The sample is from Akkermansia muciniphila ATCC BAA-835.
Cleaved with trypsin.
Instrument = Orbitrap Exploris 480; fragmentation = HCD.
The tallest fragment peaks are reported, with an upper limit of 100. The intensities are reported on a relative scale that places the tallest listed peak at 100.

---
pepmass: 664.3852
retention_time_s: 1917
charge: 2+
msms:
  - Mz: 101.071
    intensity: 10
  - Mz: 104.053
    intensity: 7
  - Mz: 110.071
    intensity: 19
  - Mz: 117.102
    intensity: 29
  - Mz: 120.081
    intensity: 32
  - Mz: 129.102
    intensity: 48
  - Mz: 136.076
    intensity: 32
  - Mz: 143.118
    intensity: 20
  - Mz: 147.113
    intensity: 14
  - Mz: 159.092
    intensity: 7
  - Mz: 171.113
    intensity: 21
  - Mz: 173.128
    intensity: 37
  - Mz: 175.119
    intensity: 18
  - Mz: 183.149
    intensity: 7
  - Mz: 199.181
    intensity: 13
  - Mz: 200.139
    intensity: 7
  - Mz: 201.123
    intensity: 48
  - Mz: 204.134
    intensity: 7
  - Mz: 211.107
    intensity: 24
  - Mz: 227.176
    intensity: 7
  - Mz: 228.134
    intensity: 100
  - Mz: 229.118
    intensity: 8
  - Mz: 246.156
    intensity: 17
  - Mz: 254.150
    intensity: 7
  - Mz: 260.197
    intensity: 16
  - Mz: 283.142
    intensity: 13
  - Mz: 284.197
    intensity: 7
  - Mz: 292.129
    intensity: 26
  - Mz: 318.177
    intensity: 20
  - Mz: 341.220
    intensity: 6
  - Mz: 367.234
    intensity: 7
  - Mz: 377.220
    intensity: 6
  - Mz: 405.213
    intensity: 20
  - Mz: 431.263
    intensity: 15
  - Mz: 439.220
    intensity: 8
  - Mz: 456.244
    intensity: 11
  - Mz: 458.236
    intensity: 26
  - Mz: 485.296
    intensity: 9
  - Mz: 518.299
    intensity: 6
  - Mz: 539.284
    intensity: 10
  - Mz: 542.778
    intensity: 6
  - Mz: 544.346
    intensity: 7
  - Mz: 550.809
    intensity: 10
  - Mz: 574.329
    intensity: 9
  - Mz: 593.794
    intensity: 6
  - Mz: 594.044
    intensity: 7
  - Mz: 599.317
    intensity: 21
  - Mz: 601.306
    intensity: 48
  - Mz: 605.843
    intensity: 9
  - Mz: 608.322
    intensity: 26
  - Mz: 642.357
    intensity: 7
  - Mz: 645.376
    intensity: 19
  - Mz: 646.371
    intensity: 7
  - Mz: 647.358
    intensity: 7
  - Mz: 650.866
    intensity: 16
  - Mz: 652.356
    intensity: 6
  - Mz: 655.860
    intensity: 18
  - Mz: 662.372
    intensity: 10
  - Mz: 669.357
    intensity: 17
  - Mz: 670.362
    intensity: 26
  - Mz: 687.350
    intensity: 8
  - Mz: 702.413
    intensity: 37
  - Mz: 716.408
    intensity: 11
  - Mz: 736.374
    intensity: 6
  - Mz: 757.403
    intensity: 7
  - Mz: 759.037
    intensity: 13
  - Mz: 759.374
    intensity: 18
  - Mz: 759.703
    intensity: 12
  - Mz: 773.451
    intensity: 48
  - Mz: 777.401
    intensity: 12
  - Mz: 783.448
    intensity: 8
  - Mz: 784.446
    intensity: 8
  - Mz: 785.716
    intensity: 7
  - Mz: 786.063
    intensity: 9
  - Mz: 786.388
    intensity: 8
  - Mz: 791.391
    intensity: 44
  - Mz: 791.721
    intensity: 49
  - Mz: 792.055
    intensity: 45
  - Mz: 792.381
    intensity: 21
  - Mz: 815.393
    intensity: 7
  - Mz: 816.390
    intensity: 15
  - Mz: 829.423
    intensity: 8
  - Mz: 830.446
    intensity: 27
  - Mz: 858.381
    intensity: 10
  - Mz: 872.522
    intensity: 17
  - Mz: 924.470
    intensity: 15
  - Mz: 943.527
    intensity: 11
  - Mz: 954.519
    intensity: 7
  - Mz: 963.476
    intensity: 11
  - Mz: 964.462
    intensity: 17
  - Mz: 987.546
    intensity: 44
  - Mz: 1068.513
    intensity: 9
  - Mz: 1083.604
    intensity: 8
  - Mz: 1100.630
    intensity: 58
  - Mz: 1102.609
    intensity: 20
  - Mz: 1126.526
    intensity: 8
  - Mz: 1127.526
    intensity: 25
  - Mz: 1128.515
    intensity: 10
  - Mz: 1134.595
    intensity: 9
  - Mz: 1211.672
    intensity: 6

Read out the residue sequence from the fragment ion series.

Precursor m/z 664.3852 at 2+ works out to 1326.756 Da neutral mass.

y ladder from the C-terminus, baseline water + proton = 19.018:
y1 147.113: +128.095 = K
y2 204.134: +57.021 = G
y3 318.177: +114.043 = N
y4 431.263: +113.086 = L/I
y5 544.346: +113.083 = L/I
y7 702.413: +158.067 = tentatively A + S, or G + T, order unknown
y8 773.451: +71.038 = A
y9 872.522: +99.071 = V
y10 987.546: +115.024 = D
y11 1100.630: +113.084 = L/I
What remains between the final y ion and the whole peptide (MH+)? 227.13 = tentatively A + R, or L/I + N, or Q + V, order unknown

b-ion series, N-terminus onward, starting at 1.007 (a proton):
b2 228.134: +227.127 = tentatively A + R, or L/I + N, or Q + V, order unknown
b3 341.220: +113.086 = L/I
b4 456.244: +115.024 = D

That gives {227.127}LDVA{158.067}LLNGK; these steps do not settle the rest. Any L could be I.

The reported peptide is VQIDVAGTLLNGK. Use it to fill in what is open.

Gap 227.127 -> VQ (227.127)
Gap 158.067 -> GT (158.069)
Its calculated mass is 1326.751 Da, and the precursor gives 1326.756.

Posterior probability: 0.99
Fragment annotation: b2 at 228.134, y11 at 1100.630, y8 at 773.451, y1-H2O at 129.102, y10 at 987.546, y7 at 702.413, b2-NH3 at 211.107, y3 at 318.177, y9 at 872.522, y4 at 431.263, y1 at 147.113, b4 at 456.244, Imm-Q at 101.071, y12-H2O^2 at 605.843, y11-NH3 at 1083.604, b4-NH3 at 439.220, y5 at 544.346, a2 at 200.139, y2 at 204.134, b3 at 341.220, y12-NH3 at 1211.672